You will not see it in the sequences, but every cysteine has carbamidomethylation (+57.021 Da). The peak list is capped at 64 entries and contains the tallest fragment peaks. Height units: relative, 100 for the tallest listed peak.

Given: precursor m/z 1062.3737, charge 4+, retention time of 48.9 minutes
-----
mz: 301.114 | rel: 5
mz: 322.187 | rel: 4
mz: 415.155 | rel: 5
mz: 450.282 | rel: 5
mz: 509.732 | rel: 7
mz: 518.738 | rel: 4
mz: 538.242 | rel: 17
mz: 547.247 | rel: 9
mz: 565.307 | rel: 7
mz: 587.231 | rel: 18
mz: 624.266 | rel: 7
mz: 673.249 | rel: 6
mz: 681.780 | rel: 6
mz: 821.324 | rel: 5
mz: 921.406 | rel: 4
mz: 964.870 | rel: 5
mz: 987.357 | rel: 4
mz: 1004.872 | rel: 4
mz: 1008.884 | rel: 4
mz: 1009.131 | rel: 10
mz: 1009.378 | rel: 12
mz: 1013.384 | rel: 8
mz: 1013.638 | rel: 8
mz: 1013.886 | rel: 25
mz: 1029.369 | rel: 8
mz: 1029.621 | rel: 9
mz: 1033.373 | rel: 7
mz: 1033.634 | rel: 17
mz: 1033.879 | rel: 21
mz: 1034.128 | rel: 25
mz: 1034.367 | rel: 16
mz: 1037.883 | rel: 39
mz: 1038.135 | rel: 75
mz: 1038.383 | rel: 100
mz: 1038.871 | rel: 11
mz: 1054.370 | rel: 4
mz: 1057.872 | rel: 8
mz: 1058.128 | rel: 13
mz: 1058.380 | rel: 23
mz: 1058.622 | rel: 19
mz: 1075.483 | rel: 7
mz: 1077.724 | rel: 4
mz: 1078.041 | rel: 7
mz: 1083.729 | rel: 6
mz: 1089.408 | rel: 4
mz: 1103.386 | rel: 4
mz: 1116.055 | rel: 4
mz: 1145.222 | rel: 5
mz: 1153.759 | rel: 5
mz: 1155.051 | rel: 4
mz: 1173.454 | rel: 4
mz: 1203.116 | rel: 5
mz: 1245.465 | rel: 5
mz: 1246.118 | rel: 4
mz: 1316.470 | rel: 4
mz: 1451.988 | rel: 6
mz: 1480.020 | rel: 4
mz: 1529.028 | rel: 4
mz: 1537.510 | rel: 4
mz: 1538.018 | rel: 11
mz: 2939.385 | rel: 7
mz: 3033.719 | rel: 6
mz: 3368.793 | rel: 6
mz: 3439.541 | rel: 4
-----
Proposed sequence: DGQNEELDDGNHERGS[+79.9663]ESGDGDDYDDGDGPGS[+79.9663]DDDKFR
Estimated probability: 0.30
Not ruled out: DGQNEELDDGNHERGSES[+79.9663]GDGDDYDDGDGPGS[+79.9663]DDDKFR (0.30); DGQNEELDDGNHERGSESGDGDDY[+79.9663]DDGDGPGS[+79.9663]DDDKFR (0.25)
The fragments leave the site open.
Neutral mass: 4245.466 Da
Ion assignments (best match):
- 301.114: b3
- 322.187: y2
- 415.155: b4
- 450.282: y3
- 509.732: y9-98^2
- 538.242: y10-98^2
- 565.307: y4
- 587.231: y10^2
- 624.266: y12-98^2
- 673.249: b6
- 681.780: y13-98^2
- 921.406: y8-98
- 1037.883: prec-98^4
- 1038.135: prec-98^4 M+1
- 1038.383: prec-98^4 M+2
- 1057.872: prec-18^4
- 1058.128: prec-17^4
- 1058.380: prec-17^4 M+1
- 1058.622: prec-17^4 M+2
- 1075.483: y10-98
- 1077.724: y29^3
- 1116.055: y30^3
- 1173.454: y10
- 1480.020: b27^2
- 1529.028: b28-17^2
- 1537.510: b28^2
- 1538.018: b28^2 M+1

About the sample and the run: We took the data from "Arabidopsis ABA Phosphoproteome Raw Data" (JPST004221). The material is from Arabidopsis thaliana. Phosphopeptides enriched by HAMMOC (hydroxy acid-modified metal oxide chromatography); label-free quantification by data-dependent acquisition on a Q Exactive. Sample details: strain: Col-0; genotype: wild type; material: root; treatment: abscisic acid (ABA); dose: 50 µM; time: 0 min; extract: phosphopeptide enrichment (HAMMOC). Protein digestion was performed with trypsin. Spectra from Q Exactive, fragmentation method HCD.